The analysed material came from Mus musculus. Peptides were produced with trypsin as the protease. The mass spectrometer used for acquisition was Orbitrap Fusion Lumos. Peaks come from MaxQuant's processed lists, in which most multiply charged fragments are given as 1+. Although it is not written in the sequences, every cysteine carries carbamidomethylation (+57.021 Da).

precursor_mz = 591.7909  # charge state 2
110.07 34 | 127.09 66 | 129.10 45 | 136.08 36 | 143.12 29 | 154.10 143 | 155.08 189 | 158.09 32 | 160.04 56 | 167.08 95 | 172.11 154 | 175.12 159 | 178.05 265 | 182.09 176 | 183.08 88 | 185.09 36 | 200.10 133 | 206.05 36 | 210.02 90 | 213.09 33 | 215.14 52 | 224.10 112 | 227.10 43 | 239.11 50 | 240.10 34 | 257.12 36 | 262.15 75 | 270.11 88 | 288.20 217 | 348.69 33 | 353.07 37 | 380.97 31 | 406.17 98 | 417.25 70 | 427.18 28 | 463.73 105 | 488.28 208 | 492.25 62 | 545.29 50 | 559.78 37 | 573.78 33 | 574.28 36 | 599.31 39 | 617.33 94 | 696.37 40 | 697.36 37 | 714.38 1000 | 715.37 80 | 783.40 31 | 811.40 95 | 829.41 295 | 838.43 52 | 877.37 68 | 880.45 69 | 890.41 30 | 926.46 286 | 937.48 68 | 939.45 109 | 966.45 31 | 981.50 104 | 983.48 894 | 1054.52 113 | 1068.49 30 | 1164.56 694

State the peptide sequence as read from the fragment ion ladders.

Converting the precursor at m/z 591.7909 (2+) to neutral mass gives 1181.567 Da.

Beginning at water plus a proton (19.018), read the y ions from the C-terminus:
y1 175.12: +156.10 = R
y2 288.20: +113.08 = L/I
y3 417.25: +129.05 = E
y4 488.28: +71.03 = A
y5 617.33: +129.05 = E
y6 714.38: +97.05 = P
y7 829.41: +115.03 = perhaps D
y8 926.46: +97.05 = P
y9 983.48: +57.02 = G
y10 1054.52: +71.04 = A
The whole peptide (MH+) lies 128.05 above the last y ion, matching Q

b ions: N-terminus first, starting mass one proton (1.007):
b2 200.10: +199.09 = tentatively A + Q, order unknown
b3 257.12: +57.02 = G

Putting the steps together: QAGP{115.03}PEAELR. This is not a full sequence. Mass does not tell L from I, so L stands for either.

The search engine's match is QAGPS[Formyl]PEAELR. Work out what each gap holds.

115.03 Da is S[Formyl], whose residues add up to 115.027.
Whole peptide: calculated 1181.568 Da, measured 1181.567.

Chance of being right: 90%
Fragment assignments:
175.12 → y1
288.20 → y2
417.25 → y3
488.28 → y4
617.33 → y5
714.38 → y6
829.41 → y7
926.46 → y8
463.73 → y8(2+)
983.48 → y9
492.25 → y9(2+)
1054.52 → y10
200.10 → b2
257.12 → b3
158.09 → y1-NH3
599.31 → y5-H2O
696.37 → y6-H2O
697.36 → y6-NH3
348.69 → y6-H2O(2+)
811.40 → y7-H2O
966.45 → y9-NH3
182.09 → b2-H2O
183.08 → b2-NH3
239.11 → b3-H2O
240.10 → b3-NH3
877.37 → b9-H2O
172.11 → a2
127.09 → internal GP-CO
155.08 → internal GP
185.09 → internal PS[Formyl]-CO
213.09 → internal PS[Formyl]
227.10 → internal PE
270.11 → internal GPS[Formyl]
427.18 → internal PEAE